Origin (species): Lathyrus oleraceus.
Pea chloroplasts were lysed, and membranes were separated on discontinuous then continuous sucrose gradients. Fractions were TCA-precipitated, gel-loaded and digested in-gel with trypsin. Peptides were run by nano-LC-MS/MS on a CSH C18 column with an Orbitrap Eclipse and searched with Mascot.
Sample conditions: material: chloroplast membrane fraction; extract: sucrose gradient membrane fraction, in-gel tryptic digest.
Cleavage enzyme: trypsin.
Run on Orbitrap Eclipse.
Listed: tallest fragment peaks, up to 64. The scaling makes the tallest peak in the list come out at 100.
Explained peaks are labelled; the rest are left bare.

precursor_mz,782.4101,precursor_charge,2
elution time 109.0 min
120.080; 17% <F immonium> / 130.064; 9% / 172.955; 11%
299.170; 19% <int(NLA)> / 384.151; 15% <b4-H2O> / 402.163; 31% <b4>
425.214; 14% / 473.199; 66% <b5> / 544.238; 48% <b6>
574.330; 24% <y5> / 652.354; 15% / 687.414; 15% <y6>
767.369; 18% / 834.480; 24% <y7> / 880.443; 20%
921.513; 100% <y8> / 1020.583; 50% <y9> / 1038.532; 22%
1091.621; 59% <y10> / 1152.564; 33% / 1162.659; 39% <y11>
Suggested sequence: (+42.01)-GSSQAAVSFLTNLAR - near certain, 99%
Mods: acetylation on the N-terminus | Chemical formula: C67H110N20O23 | Mass error: +0.2 ppm | Matched intensity: 78% | Backbone bonds with an ion: 7 of 14 | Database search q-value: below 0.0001 | Neutral mass: 1562.806 Da